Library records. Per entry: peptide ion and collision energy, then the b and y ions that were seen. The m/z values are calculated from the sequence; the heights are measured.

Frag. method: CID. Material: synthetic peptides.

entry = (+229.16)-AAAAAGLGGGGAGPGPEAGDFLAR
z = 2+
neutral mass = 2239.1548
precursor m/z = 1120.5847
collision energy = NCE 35
1485.708: 100 = y17
506.309: 68 = y4
1054.584: 63 = b12
1186.585: 60 = y12
642.377: 56 = b6
1655.814: 55 = y19
514.319: 51 = b4
749.394: 48 = y7
585.356: 47 = b5
755.461: 45 = b7
1734.861: 43 = b20
1428.687: 40 = y16
443.282: 38 = b3
1726.851: 37 = y20
812.483: 34 = b8
1129.564: 32 = y11
1491.775: 32 = b17
1797.888: 23 = y21
983.547: 21 = b11
1371.665: 21 = y15
1562.812: 19 = b18
372.244: 18 = b2
678.357: 17 = y6
869.504: 16 = b9
975.489: 16 = y9
1265.680: 16 = b15
926.526: 15 = b10
1257.622: 15 = y13
1598.792: 14 = y18
1868.925: 14 = y22
1314.644: 13 = y14
1939.962: 13 = y23
1032.511: 11 = y10
1619.834: 7 = b19
1995.013: 4 = b22
1881.929: 3 = b21
621.336: 2 = y5
878.437: 2 = y8
1208.658: 2 = b14
657.826: 1 = y14++
863.929: 1 = y20++
//

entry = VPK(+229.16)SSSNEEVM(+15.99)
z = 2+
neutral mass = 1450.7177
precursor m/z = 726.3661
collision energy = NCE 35
643.843: 100 = b10++
594.309: 72 = b9++
1187.611: 28 = b9
676.832: 24 = y10++
554.386: 15 = b3
1286.679: 13 = b10
1058.568: 12 = b8
265.122: 9 = y2
929.525: 8 = b7
637.250: 7 = y5
641.418: 7 = b4
898.346: 6 = y8
815.482: 5 = b6
529.788: 4 = b8++
394.164: 3 = y3
628.306: 3 = y9++
465.266: 2 = b7++
811.314: 2 = y7
1255.604: 2 = y9
364.729: 1 = b5++
523.207: 1 = y4
//

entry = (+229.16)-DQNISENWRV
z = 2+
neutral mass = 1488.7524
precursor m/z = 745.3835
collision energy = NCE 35
686.844: 100 = b9++
916.457: 41 = b6
345.197: 32 = b1
700.383: 32 = b4
1030.500: 32 = b7
1145.570: 32 = y9
574.310: 27 = y4
587.299: 27 = b3
790.384: 23 = y6
787.415: 14 = b5
473.256: 9 = b2
703.352: 9 = y5
903.468: 9 = y7
1017.511: 9 = y8
1216.580: 9 = b8
460.267: 5 = y3
//